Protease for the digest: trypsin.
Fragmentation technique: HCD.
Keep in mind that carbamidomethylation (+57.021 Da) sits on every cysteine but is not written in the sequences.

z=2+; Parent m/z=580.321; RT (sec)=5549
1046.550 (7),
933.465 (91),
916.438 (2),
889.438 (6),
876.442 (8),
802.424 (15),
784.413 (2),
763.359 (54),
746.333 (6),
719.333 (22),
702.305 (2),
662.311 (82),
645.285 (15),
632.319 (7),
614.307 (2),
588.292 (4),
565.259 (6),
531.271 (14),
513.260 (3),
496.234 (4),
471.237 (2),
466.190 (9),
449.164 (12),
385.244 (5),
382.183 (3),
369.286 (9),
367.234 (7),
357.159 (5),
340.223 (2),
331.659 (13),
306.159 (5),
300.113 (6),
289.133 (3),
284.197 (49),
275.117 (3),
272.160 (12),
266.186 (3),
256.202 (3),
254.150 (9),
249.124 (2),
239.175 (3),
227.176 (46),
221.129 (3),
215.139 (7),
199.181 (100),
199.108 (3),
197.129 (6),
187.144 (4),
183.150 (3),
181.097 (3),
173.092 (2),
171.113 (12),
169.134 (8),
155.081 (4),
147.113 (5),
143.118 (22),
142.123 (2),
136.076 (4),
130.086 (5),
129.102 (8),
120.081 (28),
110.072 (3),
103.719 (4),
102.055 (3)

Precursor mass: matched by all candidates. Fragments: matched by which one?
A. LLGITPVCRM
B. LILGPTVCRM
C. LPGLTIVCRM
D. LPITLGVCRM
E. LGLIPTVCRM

A, which is LLGITPVCRM.

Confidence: 99%
Fragment annotation:
internal LG-CO	143.118
internal PV-CO	169.134
internal LG	171.113
internal TP-H2O	181.097
internal IT-CO	187.144
internal PV	197.129
internal TP	199.108
a2	199.181
internal IT	215.139
b2	227.176
internal GIT-H2O	254.150
a3	256.202
b3-H2O	266.186
internal GIT	272.160
b3	284.197
y2-NH3	289.133
y2	306.159
y5++	331.659
internal PVC	357.159
y6++	382.183
internal LGIT	385.244
y3-NH3	449.164
y3	466.190
internal PVCR	513.260
y4	565.259
y5-NH3	645.285
y5	662.311
y6-NH3	746.333
y6	763.359
y7	876.442
y8-NH3	916.438
y8	933.465
y9	1046.550